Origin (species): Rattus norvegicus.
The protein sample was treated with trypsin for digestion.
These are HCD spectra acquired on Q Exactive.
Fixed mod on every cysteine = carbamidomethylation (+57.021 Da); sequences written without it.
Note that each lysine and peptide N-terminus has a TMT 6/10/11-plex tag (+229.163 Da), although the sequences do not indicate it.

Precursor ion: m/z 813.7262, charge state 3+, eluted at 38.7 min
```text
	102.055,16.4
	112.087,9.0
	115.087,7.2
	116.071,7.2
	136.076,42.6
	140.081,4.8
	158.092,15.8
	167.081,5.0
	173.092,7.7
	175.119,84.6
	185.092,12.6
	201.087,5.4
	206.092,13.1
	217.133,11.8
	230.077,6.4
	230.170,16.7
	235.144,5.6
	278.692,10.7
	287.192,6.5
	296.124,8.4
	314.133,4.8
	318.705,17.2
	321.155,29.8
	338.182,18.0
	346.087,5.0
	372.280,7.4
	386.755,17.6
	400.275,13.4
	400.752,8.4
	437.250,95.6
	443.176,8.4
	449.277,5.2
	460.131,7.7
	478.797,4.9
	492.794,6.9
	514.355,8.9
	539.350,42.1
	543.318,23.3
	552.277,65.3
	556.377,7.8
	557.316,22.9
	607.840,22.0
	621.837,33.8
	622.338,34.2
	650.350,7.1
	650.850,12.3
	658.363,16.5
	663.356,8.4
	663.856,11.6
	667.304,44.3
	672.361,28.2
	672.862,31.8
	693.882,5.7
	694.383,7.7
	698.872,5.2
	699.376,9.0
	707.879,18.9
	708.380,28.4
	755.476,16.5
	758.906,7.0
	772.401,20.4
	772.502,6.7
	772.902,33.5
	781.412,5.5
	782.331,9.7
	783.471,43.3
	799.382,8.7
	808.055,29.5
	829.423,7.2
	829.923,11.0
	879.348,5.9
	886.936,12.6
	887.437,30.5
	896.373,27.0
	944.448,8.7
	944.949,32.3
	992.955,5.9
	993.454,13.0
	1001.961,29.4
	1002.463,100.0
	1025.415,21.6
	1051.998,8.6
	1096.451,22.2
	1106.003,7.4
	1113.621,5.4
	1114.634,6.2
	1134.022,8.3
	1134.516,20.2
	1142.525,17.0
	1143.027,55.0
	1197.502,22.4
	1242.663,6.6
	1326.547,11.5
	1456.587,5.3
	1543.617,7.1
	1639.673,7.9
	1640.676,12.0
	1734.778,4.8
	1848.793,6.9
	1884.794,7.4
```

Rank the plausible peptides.
GIRPFPSEETAENDDDVYR
ID confidence: secure, 99%
Other possibilities: none close

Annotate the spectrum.
437.250 -> y3; 175.119 -> y1; 552.277 -> y4; 667.304 -> y5; 783.471 -> b5-NH3; 136.076 -> immonium Y; 539.350 -> b3-NH3; 622.338 -> b9 2+ 13C; 621.837 -> b9 2+; 772.902 -> b12 2+ 13C; 672.862 -> b10 2+ 13C; 321.155 -> y2-NH3; 808.055 -> parent-NH3 3+; 1001.961 -> b16 2+; 708.380 -> b11 2+ 13C; 672.361 -> b10 2+; 896.373 -> y7; 557.316 -> b8 2+; 1197.502 -> y10; 1096.451 -> y9; 1025.415 -> y8; 772.401 -> b12 2+; 707.879 -> b11 2+; 338.182 -> y2; 318.705 -> b4-NH3 2+; 230.170 -> cleaved tag; 102.055 -> immonium E; 158.092 -> y1-NH3; 400.275 -> b2; 993.454 -> b16-NH3 2+; 886.936 -> b14 2+; 185.092 -> internal PS; 1640.676 -> y14 13C; 663.856 -> b10-H2O 2+ 13C; 1326.547 -> y11; 829.923 -> b13 2+ 13C; 278.692 -> b3 2+; 782.331 -> y6; 112.087 -> immonium R-NH3; 944.448 -> b15 2+; 443.176 -> internal PSEE; 296.124 -> internal PSE-H2O; 400.752 -> b5 2+; 663.356 -> b10-H2O 2+; 1639.673 -> y14; 556.377 -> b3; 173.092 -> internal TA; 460.131 -> internal NDDD; 372.280 -> a2; 829.423 -> b13 2+; 492.794 -> b7 2+; 1242.663 -> b9; 287.192 -> b1; 230.077 -> internal ND; 1114.634 -> b8 13C; 879.348 -> y7-NH3; 992.955 -> b16-H2O 2+; 201.087 -> internal AE; 1113.621 -> b8; 449.277 -> b6 2+; 698.872 -> b11-H2O 2+; 167.081 -> internal PS-H2O; 346.087 -> internal DDD; 314.133 -> internal PSE

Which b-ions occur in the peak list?
b1, b2, b3, b5, b6, b7, b8, b9, b10, b11, b12, b13, b14, b15 and b16.

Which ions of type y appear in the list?
y1, y2, y3, y4, y5, y6, y7, y8, y9, y10, y11 and y14.

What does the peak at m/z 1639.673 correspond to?
The annotation at m/z 1639.673 is y14, which stands for the last 14 residues (PSEETAENDDDVYR), charge 1+.

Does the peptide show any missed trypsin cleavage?
Missed cleavages: none.